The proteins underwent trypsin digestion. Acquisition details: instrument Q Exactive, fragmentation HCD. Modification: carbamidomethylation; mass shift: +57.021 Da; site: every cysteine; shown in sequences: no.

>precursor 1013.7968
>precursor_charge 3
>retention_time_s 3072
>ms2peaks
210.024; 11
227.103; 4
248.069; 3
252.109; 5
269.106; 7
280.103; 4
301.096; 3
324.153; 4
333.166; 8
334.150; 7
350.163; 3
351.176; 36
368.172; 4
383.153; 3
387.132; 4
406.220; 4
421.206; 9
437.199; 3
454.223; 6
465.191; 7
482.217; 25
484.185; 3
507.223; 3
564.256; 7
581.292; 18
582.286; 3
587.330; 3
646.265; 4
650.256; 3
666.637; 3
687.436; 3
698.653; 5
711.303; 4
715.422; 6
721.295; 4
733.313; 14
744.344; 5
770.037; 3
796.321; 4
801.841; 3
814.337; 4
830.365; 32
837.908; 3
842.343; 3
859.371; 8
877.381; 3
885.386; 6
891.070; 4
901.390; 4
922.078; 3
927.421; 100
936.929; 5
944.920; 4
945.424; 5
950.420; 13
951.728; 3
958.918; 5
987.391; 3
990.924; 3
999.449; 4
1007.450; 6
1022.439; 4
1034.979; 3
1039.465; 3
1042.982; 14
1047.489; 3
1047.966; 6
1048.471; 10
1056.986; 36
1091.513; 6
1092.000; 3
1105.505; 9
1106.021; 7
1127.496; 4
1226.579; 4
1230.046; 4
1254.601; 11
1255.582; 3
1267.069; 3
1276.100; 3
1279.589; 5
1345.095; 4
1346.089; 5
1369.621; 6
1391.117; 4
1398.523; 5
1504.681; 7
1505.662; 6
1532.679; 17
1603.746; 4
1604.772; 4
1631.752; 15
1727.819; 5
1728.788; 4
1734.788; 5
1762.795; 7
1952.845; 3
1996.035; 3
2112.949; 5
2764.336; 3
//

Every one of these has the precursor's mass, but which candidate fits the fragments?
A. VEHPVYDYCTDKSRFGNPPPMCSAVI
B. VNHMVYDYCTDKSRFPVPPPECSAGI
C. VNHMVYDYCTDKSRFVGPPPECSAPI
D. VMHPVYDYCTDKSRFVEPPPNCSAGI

B (VNHMVYDYCTDKSRFPVPPPECSAGI).

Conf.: 0.98
Peak labels: 507.223 -> y5; 733.313 -> y7; 830.365 -> y8; 927.421 -> y9; 1230.046 -> y21²⁺; 1279.589 -> y22²⁺; 1345.095 -> y23²⁺; 351.176 -> b3; 482.217 -> b4; 581.292 -> b5; 744.344 -> b6; 859.371 -> b7; 1022.439 -> b8; 1398.523 -> b11; 885.386 -> b14²⁺; 958.918 -> b15²⁺; 1007.450 -> b16²⁺; 2112.949 -> b17; 1056.986 -> b17²⁺; 1105.505 -> b18²⁺; 1267.069 -> b21²⁺; 333.166 -> b3-H2O; 334.150 -> b3-NH3; 465.191 -> b4-NH3; 564.256 -> b5-NH3; 842.343 -> b7-NH3; 950.420 -> b15-NH3²⁺; 1047.966 -> b17-H2O²⁺; 1048.471 -> b17-NH3²⁺; 454.223 -> a4; 227.103 -> internal-PE; 248.069 -> internal-CS; 252.109 -> internal-NH; 269.106 -> internal-HM; 324.153 -> internal-PPE; 368.172 -> internal-HMV; 387.132 -> internal-PEC; 421.206 -> internal-PPPE; 484.185 -> internal-PPEC